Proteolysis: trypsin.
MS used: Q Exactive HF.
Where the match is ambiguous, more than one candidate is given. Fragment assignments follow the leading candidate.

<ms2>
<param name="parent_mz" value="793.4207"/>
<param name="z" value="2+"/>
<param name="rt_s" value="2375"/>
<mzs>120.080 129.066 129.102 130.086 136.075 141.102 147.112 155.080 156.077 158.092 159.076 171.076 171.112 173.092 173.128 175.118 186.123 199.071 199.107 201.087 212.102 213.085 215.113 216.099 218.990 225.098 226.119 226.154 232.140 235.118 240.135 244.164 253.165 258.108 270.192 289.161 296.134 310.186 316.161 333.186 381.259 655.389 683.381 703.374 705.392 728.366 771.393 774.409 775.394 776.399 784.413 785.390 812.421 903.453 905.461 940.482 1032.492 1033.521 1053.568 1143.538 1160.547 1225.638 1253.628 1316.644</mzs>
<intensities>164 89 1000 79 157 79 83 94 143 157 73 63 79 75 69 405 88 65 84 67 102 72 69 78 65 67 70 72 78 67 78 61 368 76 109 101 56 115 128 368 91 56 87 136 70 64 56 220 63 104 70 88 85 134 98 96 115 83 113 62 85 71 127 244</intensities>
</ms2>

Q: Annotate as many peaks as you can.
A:
| m/z | ion |
|---|---|
| 175.12 | y1 |
| 333.19 | y3 |
| 253.17 | b2-17 |
| 1316.64 | y13 |
| 774.41 | y8 |
| 158.09 | y1-17 |
| 703.37 | y7 |
| 903.45 | y9 |
| 316.16 | y3-17 |
| 1032.49 | y10 |
| 310.19 | b3-17 |
| 1053.57 | b10 |
| 270.19 | b2 |
| 940.48 | b9 |
| 129.07 | int. AG |
| 683.38 | b6 |
| 1160.55 | y11 |
| 812.42 | b7 |
| 171.11 | int. GL |
| 232.14 | y2 |
| 258.11 | int. QE |
| 173.09 | int. EA-28 |
| 159.08 | int. TG |
| 784.41 | precursor-18^2 |
| 215.11 | y2-17 |
| 201.09 | int. EA |
| 728.37 | y14-17^2 |
| 1143.54 | y11-17 |
| 655.39 | a6 |

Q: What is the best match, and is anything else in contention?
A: IRGVQEEAGLAETGR, probability 99%

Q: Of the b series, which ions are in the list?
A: b2, b6, b7, b9 and b10.

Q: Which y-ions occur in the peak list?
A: y1, y2, y3, y7, y8, y9, y10, y11 and y13.

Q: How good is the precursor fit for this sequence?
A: The error is +3.1 ppm, given a calculated m/z of 793.4183.